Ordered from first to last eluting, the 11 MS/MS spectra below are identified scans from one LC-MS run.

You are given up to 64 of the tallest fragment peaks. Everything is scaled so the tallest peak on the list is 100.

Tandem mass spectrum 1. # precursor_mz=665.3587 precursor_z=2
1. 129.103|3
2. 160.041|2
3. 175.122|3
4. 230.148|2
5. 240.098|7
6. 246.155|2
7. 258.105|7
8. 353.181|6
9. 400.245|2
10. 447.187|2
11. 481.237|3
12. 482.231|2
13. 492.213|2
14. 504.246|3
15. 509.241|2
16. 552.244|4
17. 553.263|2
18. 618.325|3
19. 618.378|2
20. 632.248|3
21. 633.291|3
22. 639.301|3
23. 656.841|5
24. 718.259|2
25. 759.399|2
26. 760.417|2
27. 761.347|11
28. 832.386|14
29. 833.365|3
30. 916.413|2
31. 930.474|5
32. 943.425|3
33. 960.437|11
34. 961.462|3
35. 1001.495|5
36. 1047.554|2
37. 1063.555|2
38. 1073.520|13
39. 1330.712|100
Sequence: KTVAGNTGPELSR [0.90]
Chemical formula: C55H96N18O20 | Matched intensity: 9% | Bonds covered: 5 of 12 | Measured neutral mass: 1328.703 Da
Annotated peaks: 175.122: y_1; 230.148: b_2; 656.841: prec-NH3^2; 759.399: y_7; 930.474: y_9; 1001.495: y_10

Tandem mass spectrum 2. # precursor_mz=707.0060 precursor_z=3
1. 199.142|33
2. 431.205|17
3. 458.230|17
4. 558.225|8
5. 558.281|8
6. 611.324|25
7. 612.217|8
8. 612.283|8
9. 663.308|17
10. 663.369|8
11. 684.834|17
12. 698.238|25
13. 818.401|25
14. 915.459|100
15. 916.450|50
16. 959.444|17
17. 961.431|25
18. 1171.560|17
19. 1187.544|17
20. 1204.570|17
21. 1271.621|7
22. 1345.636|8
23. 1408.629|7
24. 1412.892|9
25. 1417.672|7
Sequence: VVSPNNYGQSSAPSSGVESPR [0.90]
Chemical formula: C88H139N27O34 | Matched intensity: 52% | Bonds covered: 6 of 20 | Measured neutral mass: 2117.996 Da
Annotated peaks: 199.142: b_2; 458.230: y_9^2; 611.324: b_6; 818.401: y_8; 915.459: y_9; 959.444: b_9; 1187.544: b_12-NH3; 1204.570: b_12; 1345.636: y_14

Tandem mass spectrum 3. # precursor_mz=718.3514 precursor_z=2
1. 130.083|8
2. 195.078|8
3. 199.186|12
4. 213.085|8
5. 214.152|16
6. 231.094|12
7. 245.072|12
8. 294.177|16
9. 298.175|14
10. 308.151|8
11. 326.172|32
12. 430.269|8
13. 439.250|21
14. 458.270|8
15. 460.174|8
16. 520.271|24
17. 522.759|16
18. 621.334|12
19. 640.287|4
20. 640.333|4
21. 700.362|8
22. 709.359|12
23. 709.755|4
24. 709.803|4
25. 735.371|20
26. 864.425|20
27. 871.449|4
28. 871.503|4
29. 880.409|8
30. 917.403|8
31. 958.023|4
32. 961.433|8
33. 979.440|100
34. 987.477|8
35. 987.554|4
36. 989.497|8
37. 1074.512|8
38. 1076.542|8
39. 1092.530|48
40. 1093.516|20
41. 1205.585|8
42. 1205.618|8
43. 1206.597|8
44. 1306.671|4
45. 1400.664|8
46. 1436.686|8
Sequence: ETLIDENTPEFK [0.99]
Chemical formula: C63H98N14O24 | Matched intensity: 60% | Bonds covered: 9 of 11 | Measured neutral mass: 1434.688 Da
Annotated peaks: 213.085: b_2-H2O; 231.094: b_2; 294.177: y_2; 326.172: b_3-H2O; 439.250: b_4-H2O; 460.174: internal DENT; 520.271: y_4; 621.334: y_5; 709.359: prec-H2O^2; 735.371: y_6; 864.425: y_7; 961.433: y_8-H2O; 979.440: y_8; 1074.512: y_9-H2O; 1092.530: y_9; 1205.618: y_10; 1306.671: y_11

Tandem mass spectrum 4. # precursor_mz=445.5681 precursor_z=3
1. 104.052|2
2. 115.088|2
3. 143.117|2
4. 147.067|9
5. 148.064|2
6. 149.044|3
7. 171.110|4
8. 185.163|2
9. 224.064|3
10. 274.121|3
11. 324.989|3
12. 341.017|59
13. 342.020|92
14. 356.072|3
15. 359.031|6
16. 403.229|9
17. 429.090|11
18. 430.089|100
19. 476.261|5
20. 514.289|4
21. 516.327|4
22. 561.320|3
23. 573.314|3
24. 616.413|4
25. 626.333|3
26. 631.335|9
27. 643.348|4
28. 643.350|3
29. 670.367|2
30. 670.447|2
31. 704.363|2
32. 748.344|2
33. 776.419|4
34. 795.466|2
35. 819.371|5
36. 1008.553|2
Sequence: APHGLPMDLLDR [0.90]
Chemical formula: C58H95N17O17S | Matched intensity: 9% | Bonds covered: 5 of 11 | Measured neutral mass: 1333.682 Da
Annotated peaks: 104.052: immonium M; 403.229: y_3; 476.261: b_5; 573.314: b_6; 631.335: y_5; 704.363: b_7; 819.371: b_8

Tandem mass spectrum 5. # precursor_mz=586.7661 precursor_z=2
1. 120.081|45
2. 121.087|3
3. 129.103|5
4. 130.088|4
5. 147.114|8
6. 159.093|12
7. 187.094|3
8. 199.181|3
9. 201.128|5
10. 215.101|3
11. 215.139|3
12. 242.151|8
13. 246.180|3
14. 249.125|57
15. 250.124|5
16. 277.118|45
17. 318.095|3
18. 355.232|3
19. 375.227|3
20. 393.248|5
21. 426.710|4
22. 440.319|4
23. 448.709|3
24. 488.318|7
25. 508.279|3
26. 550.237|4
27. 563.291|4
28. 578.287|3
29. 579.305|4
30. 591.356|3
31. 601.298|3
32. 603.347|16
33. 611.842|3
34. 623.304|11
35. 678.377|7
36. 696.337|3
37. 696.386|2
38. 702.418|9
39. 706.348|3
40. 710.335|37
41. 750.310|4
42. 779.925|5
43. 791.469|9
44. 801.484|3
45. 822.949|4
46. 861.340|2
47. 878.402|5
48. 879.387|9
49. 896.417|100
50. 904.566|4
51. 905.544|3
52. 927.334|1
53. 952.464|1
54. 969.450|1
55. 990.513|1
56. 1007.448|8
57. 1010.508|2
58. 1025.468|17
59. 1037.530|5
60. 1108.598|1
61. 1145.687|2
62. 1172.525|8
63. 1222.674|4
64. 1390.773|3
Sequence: FEWSDDFVK [0.99]
Chemical formula: C56H73N11O17 | Matched intensity: 69% | Bonds covered: 8 of 8 | Measured neutral mass: 1171.518 Da
Annotated peaks: 120.081: immonium F; 129.103: y_1-H2O; 130.088: y_1-NH3; 147.114: y_1; 159.093: immonium W; 246.180: y_2; 249.125: a_2; 277.118: b_2; 318.095: internal SDD; 393.248: y_3; 448.709: y_7^2; 508.279: y_4; 550.237: b_4; 623.304: y_5; 710.335: y_6; 878.402: y_7-H2O; 879.387: y_7-NH3; 896.417: y_7; 927.334: b_7; 1007.448: y_8-H2O; 1025.468: y_8; 1172.525: prec

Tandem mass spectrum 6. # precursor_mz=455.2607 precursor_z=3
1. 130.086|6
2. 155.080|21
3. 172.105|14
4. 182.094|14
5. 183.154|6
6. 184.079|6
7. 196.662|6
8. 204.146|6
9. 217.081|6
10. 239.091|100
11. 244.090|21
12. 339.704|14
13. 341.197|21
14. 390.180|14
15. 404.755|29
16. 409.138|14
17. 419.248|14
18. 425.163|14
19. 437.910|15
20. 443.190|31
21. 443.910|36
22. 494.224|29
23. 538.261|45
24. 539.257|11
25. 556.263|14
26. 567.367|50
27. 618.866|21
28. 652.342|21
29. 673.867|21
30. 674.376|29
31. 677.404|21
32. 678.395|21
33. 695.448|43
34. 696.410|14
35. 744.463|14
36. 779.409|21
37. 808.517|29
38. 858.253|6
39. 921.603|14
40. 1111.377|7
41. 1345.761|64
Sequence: QANELLQLLHGK [0.90]
Chemical formula: C60H102N18O18 | Matched intensity: 38% | Bonds covered: 4 of 11 | Measured neutral mass: 1362.760 Da
Annotated peaks: 130.086: y_1-NH3; 182.094: b_2-H2O; 339.704: y_6-NH3^2; 341.197: y_3; 404.755: y_7^2; 443.190: b_4; 538.261: b_5-H2O; 539.257: b_5-NH3; 556.263: b_5; 567.367: y_5; 652.342: b_6-NH3; 678.395: y_6-NH3; 779.409: b_7-H2O; 808.517: y_7; 921.603: y_8

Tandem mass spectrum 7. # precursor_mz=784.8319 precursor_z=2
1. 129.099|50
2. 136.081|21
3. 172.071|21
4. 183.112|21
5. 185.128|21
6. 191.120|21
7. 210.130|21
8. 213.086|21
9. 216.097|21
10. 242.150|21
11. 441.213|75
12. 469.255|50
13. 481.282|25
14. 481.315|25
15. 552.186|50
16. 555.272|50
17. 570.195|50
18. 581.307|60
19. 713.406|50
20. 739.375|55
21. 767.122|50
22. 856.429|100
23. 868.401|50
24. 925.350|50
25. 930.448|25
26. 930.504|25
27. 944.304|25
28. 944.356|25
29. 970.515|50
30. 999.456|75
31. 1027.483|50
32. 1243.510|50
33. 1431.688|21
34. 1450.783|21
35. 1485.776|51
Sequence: (pyro)-QVDEDMELANMYK [0.90]
Chemical formula: C66H101N15O25S2 | Matched intensity: 27% | Bonds covered: 3 of 12 | Measured neutral mass: 1567.649 Da
Annotated peaks: 183.112: a_2; 441.213: y_3; 552.186: b_5-H2O; 570.195: b_5; 739.375: y_6; 925.350: b_8-H2O; 999.456: y_8

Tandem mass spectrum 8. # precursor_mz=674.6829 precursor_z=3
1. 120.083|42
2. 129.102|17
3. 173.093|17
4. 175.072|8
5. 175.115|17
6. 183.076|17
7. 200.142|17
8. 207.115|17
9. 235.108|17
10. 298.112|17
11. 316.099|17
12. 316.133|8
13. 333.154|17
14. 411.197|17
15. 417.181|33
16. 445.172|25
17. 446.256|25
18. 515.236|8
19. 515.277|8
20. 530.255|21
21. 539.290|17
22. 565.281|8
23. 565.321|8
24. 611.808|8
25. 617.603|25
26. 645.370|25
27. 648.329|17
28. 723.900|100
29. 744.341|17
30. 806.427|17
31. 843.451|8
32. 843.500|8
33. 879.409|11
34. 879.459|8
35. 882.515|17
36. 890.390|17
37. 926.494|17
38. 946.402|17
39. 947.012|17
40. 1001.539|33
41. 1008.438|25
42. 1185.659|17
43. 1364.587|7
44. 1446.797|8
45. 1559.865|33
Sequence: EADFLFNAIENIPC(cam)IKK [0.90]
Chemical formula: C92H144N22O27S | Matched intensity: 45% | Bonds covered: 6 of 16 | Measured neutral mass: 2021.027 Da
Annotated peaks: 120.083: immonium F; 129.102: y_1-H2O; 173.093: a_2; 183.076: b_2-H2O; 333.154: internal FNA; 445.172: b_4-H2O; 645.370: y_5; 723.900: y_12^2; 890.390: b_8-H2O; 947.012: y_16^2; 1001.539: y_8; 1185.659: y_10; 1446.797: y_12; 1559.865: y_13

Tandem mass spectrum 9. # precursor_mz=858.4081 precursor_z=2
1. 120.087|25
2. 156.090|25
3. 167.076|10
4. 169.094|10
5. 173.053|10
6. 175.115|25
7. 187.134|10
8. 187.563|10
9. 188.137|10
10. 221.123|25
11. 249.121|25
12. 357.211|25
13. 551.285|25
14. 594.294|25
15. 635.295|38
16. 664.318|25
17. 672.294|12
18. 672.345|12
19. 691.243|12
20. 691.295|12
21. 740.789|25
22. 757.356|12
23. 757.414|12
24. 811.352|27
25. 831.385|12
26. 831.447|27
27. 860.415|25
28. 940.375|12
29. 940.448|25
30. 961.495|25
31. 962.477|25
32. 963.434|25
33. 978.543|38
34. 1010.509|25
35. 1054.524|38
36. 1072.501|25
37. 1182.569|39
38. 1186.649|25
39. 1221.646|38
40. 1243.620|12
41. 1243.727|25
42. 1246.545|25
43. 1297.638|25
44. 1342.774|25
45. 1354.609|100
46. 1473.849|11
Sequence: FTIGDELEFNPFMR [0.90]
Chemical formula: C79H114N18O23S | Matched intensity: 22% | Bonds covered: 5 of 13 | Measured neutral mass: 1714.802 Da
Annotated peaks: 249.121: b_2; 664.318: y_5; 940.448: y_7; 1182.569: y_9; 1246.545: b_11-NH3; 1354.609: y_11

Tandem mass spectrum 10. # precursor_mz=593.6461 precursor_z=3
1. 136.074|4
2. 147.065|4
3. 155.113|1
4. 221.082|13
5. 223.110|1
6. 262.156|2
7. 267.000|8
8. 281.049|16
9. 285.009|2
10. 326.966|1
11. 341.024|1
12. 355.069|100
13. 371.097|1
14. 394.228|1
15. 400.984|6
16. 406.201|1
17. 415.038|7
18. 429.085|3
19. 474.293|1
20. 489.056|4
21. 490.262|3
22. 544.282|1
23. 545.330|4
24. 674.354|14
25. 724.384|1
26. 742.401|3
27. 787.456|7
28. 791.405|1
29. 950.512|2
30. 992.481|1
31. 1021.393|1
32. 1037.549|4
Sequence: ANC(cam)IIGLSYIEAWLR [0.90]
Chemical formula: C81H127N21O22S | Matched intensity: 19% | Bonds covered: 6 of 14 | Measured neutral mass: 1777.916 Da
Annotated peaks: 136.074: immonium Y; 394.228: y_6^2; 474.293: y_3; 545.330: y_4; 674.354: y_5; 724.384: b_7-H2O; 742.401: b_7; 787.456: y_6; 950.512: y_7; 992.481: b_9; 1037.549: y_8

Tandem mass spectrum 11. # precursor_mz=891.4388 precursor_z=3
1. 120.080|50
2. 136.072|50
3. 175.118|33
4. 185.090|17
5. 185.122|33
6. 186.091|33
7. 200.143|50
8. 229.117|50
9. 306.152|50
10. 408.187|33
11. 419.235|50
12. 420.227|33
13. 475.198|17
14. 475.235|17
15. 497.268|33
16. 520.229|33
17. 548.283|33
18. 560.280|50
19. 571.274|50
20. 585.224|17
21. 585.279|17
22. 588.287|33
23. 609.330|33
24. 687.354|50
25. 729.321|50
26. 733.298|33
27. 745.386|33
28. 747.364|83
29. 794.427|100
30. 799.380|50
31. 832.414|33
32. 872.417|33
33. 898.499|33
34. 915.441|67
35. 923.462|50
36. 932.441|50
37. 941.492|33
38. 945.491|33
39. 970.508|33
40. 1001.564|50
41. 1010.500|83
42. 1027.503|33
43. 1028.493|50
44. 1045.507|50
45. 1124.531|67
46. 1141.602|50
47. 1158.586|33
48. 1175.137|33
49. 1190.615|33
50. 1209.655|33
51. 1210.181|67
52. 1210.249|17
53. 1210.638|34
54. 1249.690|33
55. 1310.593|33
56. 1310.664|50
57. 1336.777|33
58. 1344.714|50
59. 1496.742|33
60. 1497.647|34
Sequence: LDYGANLANLLGFGENSEFVELMR [0.90]
Chemical formula: C119H182N30O38S | Matched intensity: 29% | Bonds covered: 10 of 23 | Measured neutral mass: 2671.295 Da
Annotated peaks: 120.080: immonium F; 175.118: y_1; 229.117: b_2; 548.283: y_4; 747.364: b_7; 794.427: y_6; 923.462: y_7; 932.441: b_9; 1010.500: y_8; 1028.493: b_10-NH3; 1124.531: y_9; 1310.593: y_11; 1497.647: y_13-NH3

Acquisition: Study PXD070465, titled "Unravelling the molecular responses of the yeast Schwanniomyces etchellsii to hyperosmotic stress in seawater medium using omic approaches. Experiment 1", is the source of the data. Digestion was done with trypsin. The peptides were measured on TripleTOF 6600+.